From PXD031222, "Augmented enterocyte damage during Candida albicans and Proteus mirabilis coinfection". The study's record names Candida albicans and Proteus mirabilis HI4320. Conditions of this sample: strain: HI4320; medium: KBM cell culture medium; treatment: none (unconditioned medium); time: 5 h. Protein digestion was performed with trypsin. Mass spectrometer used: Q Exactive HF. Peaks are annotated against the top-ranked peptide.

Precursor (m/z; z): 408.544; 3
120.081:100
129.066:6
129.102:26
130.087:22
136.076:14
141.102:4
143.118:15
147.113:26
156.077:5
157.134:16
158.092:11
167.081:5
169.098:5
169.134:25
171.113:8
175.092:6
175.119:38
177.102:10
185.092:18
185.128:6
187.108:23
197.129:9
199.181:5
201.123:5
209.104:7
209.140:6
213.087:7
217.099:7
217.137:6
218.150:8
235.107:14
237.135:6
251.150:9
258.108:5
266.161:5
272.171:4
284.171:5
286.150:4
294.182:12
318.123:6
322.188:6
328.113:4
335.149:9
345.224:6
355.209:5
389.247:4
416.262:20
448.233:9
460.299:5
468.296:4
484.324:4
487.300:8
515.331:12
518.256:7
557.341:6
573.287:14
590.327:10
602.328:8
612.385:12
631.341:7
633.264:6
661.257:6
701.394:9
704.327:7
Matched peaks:
147.113  y1
284.171  y2
355.209  y3
468.296  y4
129.102  y1-H2O
130.087  y1-NH3
266.161  y2-H2O
235.107  a2
322.188  internal HLA
120.081  imm(F)
Sequence: FDVEQHLAHK
Confidence in the match: probable
Mods: none | From protein: Exported protein (PMI2664, B4EY32) | Location: 283-292 | Protein's organism: Proteus mirabilis | Measured neutral mass: 1222.610 Da